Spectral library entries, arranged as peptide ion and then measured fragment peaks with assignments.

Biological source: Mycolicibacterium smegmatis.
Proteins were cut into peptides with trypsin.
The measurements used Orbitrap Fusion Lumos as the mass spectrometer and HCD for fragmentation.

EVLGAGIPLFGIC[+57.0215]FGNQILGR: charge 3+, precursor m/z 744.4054
m/z: 163.0890 | I: 8
m/z: 164.6364 | I: 9
m/z: 165.7081 | I: 8
m/z: 177.4054 | I: 8
m/z: 178.2113 | I: 100
m/z: 183.1118 | I: 10
m/z: 201.1230 | I: 20 <a2>
m/z: 213.9162 | I: 10
m/z: 229.1190 | I: 13 <b2>
m/z: 232.1396 | I: 47 <y2>
m/z: 233.1279 | I: 19
m/z: 271.1762 | I: 11
m/z: 345.2246 | I: 28 <y3>
m/z: 349.6576 | I: 8
m/z: 384.2605 | I: 14
m/z: 400.6311 | I: 10
m/z: 415.2298 | I: 10 <PLFG internal>
m/z: 424.8138 | I: 10
m/z: 431.3775 | I: 9
m/z: 452.2495 | I: 12 <b5-H2O>
m/z: 458.3049 | I: 17 <y4>
m/z: 509.2698 | I: 17 <b6-H2O>
m/z: 527.2805 | I: 15 <b6>
m/z: 570.6885 | I: 9
m/z: 612.3705 | I: 15 <a7>
m/z: 622.3542 | I: 18 <b7-H2O>
m/z: 626.3583 | I: 11
m/z: 640.3622 | I: 25 <b7>
m/z: 700.4076 | I: 13 <y6>
m/z: 757.4290 | I: 68 <y7>
m/z: 796.9266 | I: 11
m/z: 804.4787 | I: 10
m/z: 904.4944 | I: 48 <y8>
m/z: 929.9739 | I: 16
m/z: 958.4865 | I: 11
m/z: 986.9988 | I: 52
m/z: 1064.5276 | I: 62 <y9>
m/z: 1066.5189 | I: 16
m/z: 1068.5283 | I: 25
m/z: 1234.6322 | I: 17 <y11>
Probability correct: 99%

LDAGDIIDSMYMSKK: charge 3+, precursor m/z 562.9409
m/z: 141.1016 | I: 9
m/z: 169.0960 | I: 15
m/z: 181.0246 | I: 5
m/z: 183.1116 | I: 30
m/z: 186.1223 | I: 9
m/z: 187.0699 | I: 6 <DA internal>
m/z: 201.1221 | I: 36 <a2>
m/z: 229.1169 | I: 46 <b2>
m/z: 244.0916 | I: 19 <DAG internal>
m/z: 256.1277 | I: 15
m/z: 273.1541 | I: 12
m/z: 286.1374 | I: 10 <GDI internal>
m/z: 329.1809 | I: 22 <a4>
m/z: 345.1067 | I: 9
m/z: 357.1748 | I: 18 <b4>
m/z: 359.1178 | I: 30 <DAGD internal>
m/z: 362.2388 | I: 9 <y3>
m/z: 363.1031 | I: 8
m/z: 441.2432 | I: 26
m/z: 454.1879 | I: 8 <b5-H2O>
m/z: 472.2007 | I: 16 <b5>
m/z: 478.7688 | I: 21
m/z: 493.2776 | I: 12 <y4>
m/z: 514.2861 | I: 11
m/z: 585.2852 | I: 15 <b6>
m/z: 656.3389 | I: 20 <y5>
m/z: 665.8174 | I: 12 <y11(2+)>
m/z: 684.3824 | I: 100
m/z: 694.3298 | I: 23 <y12(2+)>
m/z: 718.3664 | I: 9
m/z: 729.8479 | I: 38 <y13(2+)>
m/z: 787.3632 | I: 27 <y14(2+)>
m/z: 869.5004 | I: 9
m/z: 870.5001 | I: 10
m/z: 874.4113 | I: 30 <y7>
m/z: 909.6312 | I: 6
m/z: 956.5302 | I: 15
m/z: 989.4381 | I: 58 <y8>
m/z: 1102.5208 | I: 46 <y9>
m/z: 1216.6136 | I: 5
m/z: 1356.0011 | I: 5
m/z: 1588.3990 | I: 6
Probability correct: 99%